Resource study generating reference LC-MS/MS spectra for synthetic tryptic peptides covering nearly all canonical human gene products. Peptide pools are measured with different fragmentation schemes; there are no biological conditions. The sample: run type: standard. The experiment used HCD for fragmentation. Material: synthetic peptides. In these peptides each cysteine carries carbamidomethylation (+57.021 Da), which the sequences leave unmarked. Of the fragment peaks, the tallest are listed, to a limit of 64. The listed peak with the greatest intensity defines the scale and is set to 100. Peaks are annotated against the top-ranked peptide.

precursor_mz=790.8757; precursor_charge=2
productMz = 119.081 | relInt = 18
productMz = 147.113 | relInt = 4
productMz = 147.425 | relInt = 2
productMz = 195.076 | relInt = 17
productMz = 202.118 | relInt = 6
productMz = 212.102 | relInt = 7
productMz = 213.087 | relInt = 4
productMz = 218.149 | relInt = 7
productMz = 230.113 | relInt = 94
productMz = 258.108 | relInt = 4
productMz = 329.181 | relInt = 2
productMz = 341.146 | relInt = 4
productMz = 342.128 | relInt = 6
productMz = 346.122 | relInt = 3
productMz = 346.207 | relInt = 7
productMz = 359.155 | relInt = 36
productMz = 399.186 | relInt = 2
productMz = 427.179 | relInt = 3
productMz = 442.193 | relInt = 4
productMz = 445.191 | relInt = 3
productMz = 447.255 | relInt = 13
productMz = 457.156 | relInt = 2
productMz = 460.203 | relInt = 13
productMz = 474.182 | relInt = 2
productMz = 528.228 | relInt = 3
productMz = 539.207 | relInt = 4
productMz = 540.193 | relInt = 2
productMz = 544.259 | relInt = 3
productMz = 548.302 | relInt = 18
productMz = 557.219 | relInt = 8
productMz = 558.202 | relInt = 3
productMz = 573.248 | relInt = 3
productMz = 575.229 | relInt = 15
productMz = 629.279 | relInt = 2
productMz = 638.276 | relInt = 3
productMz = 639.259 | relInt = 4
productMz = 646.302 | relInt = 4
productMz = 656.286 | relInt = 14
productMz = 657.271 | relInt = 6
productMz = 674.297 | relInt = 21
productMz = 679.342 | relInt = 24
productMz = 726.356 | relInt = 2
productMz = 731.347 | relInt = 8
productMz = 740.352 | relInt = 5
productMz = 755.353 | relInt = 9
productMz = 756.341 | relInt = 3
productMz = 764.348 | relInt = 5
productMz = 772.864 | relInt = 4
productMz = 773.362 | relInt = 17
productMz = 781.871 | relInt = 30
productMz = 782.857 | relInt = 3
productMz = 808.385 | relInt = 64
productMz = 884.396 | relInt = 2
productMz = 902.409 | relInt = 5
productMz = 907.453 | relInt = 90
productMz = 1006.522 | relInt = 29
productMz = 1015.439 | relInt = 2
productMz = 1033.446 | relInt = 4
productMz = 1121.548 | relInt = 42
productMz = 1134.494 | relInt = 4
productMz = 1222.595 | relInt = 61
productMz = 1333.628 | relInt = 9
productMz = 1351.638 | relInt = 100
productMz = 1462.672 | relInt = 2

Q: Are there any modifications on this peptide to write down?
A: No, nothing to report.

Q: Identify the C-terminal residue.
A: K, that is, lysine.

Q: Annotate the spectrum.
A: y1 +K 147.113, y2 +A 218.149, y3 +Q 346.207, y4 +T 447.255, y5 +T 548.302, y6 +M 679.342, y7 +E 808.385, y8 +V 907.453, y9 +V 1006.522, y10 +D 1121.548, y11 +T 1222.595, y12 +E 1351.638, y13^2+ +Q 740.352, b2 +TQ 230.113, b3 +E 359.155, b4 +T 460.203, b5 +D 575.229, b6 +V 674.297, b7 +V 773.362, b8 +E 902.409, b9 +M 1033.446, b10 +T 1134.494, y3-NH3 329.181, y12-H2O 1333.628, y13-NH3 1462.672, y13-H2O^2+ 731.347, b2-H2O 212.102, b2-NH3 213.087, b3-H2O 341.146, b3-NH3 342.128, b4-H2O 442.193, b5-H2O 557.219, b5-NH3 558.202, b6-H2O 656.286, b6-NH3 657.271, b7-H2O 755.353, b7-NH3 756.341, b8-H2O 884.396, b9-H2O 1015.439, a2 202.118, a6 646.302, precursor-H2O^2+ 781.871, int(QE) 258.108, int(ETD) 346.122, int(ETDV) 445.191, int(QETD) 474.182

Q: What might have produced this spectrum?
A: TQETDVVEMTTQAK (99%)

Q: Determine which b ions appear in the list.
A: b2, b3, b4, b5, b6, b7, b8, b9 and b10.